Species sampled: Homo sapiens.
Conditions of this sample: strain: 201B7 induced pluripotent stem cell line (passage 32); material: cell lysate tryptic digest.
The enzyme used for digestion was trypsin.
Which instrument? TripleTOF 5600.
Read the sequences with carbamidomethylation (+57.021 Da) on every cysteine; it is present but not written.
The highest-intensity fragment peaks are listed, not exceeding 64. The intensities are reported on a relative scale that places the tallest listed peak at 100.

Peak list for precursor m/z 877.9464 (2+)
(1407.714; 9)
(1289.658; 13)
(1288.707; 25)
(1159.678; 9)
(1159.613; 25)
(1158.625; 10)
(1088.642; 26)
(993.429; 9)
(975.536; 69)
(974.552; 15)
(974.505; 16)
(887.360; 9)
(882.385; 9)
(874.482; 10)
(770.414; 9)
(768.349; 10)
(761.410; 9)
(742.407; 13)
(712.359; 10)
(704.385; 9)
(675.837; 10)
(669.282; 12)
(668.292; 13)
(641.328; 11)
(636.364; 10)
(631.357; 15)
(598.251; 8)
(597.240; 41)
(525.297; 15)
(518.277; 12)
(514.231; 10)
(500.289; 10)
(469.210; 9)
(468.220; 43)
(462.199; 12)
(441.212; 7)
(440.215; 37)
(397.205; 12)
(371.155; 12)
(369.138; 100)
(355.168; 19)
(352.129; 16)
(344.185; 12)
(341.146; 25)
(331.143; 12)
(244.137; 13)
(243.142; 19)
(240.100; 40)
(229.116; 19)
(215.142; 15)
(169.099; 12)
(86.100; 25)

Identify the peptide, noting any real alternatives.
[Gln->pyro-Glu]-QQEVEAITLELEELK
Certainty: confident

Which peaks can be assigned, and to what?
b2 240.100, a3 341.146, b3 369.138, y4 518.277, b5 597.240, y5 631.357, b6 668.292, y6-H2O 742.407, y8 974.552

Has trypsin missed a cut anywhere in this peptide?
Count: 0.

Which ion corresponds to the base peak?
Peak at m/z 369.138, assigned b3: the first 3 residues (QQE), charge 1+.